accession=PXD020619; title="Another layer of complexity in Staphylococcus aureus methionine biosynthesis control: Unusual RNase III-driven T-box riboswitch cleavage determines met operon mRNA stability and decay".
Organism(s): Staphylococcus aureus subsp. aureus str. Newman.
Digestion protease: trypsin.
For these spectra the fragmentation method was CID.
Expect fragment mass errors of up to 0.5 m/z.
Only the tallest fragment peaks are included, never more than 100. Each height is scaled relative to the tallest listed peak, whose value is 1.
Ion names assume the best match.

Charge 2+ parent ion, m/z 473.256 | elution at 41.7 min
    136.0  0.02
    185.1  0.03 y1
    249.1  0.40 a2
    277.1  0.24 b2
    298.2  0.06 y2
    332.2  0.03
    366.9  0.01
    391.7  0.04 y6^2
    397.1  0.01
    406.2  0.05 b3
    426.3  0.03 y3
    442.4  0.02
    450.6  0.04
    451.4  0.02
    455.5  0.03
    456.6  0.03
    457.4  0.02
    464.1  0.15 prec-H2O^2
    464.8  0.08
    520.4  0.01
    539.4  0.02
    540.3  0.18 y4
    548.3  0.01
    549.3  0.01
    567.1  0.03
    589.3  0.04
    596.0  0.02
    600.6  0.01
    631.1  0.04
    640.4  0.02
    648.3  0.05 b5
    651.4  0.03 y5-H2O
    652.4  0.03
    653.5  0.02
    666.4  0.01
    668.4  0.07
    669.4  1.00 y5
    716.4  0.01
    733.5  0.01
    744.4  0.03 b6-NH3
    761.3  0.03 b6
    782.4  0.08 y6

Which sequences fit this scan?
YLENQIR(+10) (prob. 0.99)

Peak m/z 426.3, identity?
m/z 426.3 is labelled y3, which refers to the last 3 residues (QIR), charge 1+.

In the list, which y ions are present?
y1, y2, y3, y4, y5 and y6.

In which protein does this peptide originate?
GTPase Der (der, A6QH24), residues 412 to 418.